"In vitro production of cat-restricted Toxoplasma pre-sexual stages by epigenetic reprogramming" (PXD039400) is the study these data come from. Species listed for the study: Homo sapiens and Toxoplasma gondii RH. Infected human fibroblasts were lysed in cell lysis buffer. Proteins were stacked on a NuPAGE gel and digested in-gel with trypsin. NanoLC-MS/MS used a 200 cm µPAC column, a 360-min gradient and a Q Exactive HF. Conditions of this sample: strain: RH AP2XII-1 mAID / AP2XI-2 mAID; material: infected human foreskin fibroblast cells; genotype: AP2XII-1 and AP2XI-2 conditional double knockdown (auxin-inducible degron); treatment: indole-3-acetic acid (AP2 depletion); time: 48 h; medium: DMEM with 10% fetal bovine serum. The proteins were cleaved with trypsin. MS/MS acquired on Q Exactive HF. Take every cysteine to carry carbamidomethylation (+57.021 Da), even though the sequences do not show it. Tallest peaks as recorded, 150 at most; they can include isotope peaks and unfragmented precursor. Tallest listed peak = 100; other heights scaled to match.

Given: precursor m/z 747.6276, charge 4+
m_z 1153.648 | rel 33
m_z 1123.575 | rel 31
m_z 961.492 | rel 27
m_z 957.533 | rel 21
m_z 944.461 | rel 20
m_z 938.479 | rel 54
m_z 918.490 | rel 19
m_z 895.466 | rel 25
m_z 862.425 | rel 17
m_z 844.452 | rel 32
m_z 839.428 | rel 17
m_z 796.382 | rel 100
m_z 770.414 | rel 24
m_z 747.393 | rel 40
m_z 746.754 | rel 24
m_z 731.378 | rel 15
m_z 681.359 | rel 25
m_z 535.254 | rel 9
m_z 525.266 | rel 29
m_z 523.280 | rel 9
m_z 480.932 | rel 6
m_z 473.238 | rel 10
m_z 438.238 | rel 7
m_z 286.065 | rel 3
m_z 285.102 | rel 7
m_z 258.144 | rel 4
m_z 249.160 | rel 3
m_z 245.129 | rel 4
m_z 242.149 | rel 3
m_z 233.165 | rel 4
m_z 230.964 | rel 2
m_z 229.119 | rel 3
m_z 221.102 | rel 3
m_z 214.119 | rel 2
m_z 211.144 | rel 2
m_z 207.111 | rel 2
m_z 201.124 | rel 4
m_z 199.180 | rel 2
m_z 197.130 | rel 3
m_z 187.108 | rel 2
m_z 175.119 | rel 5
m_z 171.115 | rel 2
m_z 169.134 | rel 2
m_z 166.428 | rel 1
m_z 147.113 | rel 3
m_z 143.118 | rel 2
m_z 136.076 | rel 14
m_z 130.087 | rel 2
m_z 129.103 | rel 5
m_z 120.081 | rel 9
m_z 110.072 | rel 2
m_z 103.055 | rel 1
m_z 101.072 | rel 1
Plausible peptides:
#1 M[+15.9949]HAGLIDAIKPFLDYYDLVDGVSYQK - 90%
Molecular formula: C138H207N31O41S | Monoisotopic mass: 2986.4786 Da | Precursor mass error: +0.9 ppm | Backbone bonds with an ion: 9 of 25 | Measured neutral mass: 2986.481 Da
Annotated peaks: Q immonium 101.072; H immonium 110.072; F immonium 120.081; y1-H2O 129.103; y1-NH3 130.087; Y immonium 136.076; int. GL-CO 143.118; y1 147.113; int. GL 171.115; int. VS 187.108; int. ID-CO 201.124; b2-CH4SO 221.102; int. ID 229.119; int. AGL 242.149; int. PF 245.129; y2-NH3 258.144; b2 285.102; y3 438.238; int. PFLD 473.238; y4 525.266; y6 681.359; b19 3+ 731.378; y7 796.382; y8 895.466; b9 938.479; y10 1123.575